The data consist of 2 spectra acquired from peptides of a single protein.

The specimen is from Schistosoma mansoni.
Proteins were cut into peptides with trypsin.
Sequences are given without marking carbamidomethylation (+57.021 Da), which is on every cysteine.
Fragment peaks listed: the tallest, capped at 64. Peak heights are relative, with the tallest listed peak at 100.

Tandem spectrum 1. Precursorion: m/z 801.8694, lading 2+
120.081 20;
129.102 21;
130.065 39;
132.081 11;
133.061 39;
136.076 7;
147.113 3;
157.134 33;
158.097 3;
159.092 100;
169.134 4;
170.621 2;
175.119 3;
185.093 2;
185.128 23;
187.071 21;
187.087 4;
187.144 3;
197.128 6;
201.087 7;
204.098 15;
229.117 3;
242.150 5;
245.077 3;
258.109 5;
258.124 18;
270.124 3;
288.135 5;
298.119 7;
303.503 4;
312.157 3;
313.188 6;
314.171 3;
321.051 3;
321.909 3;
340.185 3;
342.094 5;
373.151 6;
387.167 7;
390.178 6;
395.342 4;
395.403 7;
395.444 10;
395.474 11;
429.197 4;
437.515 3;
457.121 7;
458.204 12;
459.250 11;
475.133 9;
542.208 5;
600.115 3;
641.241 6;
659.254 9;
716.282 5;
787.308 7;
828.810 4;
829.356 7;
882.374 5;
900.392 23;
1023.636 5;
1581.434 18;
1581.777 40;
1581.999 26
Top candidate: AIEDDDIGALAEWAN
Reliability: almost certain, 99%
Other contenders: none
Peaks accounted for: y1 (133.061), a2 (157.134), imm. W (159.092), b2 (185.128), y2-NH3 (187.071), int. AE (201.087), y2 (204.098), int. DI (229.117), int. IGA (242.150), int. ED (245.077), int. WA (258.124), int. GALA (313.188), b3 (314.171), y3-NH3 (373.151), int. AEW (387.167), y3 (390.178), b4 (429.197), int. AEWA (458.204), int. EDDD (475.133), b6-H2O (641.241), b6 (659.254), b8 (829.356), b9-H2O (882.374), b9 (900.392)

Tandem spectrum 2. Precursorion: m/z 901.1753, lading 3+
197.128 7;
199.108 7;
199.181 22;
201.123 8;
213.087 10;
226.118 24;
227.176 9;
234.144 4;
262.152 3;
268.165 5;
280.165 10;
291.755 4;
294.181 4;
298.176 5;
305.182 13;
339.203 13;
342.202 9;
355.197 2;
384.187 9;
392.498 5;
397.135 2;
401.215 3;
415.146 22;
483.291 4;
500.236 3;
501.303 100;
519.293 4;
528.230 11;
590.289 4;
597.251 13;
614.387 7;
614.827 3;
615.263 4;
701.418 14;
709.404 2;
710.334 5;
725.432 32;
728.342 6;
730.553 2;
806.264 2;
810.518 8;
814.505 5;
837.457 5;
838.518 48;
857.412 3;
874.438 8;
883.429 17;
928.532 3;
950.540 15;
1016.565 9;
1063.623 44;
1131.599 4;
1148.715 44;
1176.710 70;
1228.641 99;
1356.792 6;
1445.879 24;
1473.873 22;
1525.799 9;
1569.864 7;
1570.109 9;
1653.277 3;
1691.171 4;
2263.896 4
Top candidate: LLDINRIPQLPTVPDSDLSIPVASK
Reliability: almost certain, 99%
Other contenders: none
Peaks accounted for: int. VP (197.128), int. PT (199.108), a2 (199.181), int. TV (201.123), int. PD (213.087), int. PQ (226.118), b2 (227.176), y2 (234.144), int. PVA (268.165), int. PTV-H2O (280.165), int. PTV (298.176), y3 (305.182), int. IPQ (339.203), b3 (342.202), int. PVAS (355.197), int. PDSD (415.146), y5-H2O (483.291), y5 (501.303), int. PDSDL (528.230), y6 (614.387), y12++ (614.827), int. PDSDLS (615.263), y7 (701.418), b6 (725.432), a7 (810.518), y8 (814.505), b7 (838.518), y10 (1016.565), b9 (1063.623), y11 (1131.599), a10 (1148.715), b10 (1176.710), y12 (1228.641), b12-H2O (1356.792), a13 (1445.879), b13 (1473.873), y15 (1525.799)

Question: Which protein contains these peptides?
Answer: Snf7-related (G4VK88).

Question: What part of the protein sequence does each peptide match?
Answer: LLDINRIPQLPTVPDSDLSIPVASK (176-200), AIEDDDIGALAEWAN (204-218).

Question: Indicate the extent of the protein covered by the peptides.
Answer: Coverage = 40/218 residues = 18%.